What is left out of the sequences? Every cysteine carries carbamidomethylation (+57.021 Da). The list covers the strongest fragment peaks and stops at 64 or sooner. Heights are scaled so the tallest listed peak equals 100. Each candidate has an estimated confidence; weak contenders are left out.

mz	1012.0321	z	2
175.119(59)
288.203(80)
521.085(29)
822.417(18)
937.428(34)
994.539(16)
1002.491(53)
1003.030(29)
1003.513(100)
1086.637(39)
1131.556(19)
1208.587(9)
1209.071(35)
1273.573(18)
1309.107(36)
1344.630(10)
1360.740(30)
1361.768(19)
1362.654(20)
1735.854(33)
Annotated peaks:
- y1, 175.119
- y2, 288.203
- y9, 1086.637
- b8, 822.417
- b9, 937.428
- b16, 1735.854
- p-H2O++, 1003.030
- p-NH3++, 1003.513
Call: GNTHLALDDIRESIAELR
Confidence in the match: toss-up, 60%
Lower-ranked matches: something else (toss-up, 40%)
Precursor neutral mass: 2022.050 Da

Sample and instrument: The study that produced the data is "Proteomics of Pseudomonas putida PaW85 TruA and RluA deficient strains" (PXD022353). The biological material was derived from Pseudomonas putida KT2440. Sample details: strain: PaW85 (KT2440 isogenic); material: whole cells; genotype: truA deletion; medium: M9 glucose + casamino acids; time: mid-log phase. Enzyme: trypsin. The instrument used was LTQ Orbitrap XL.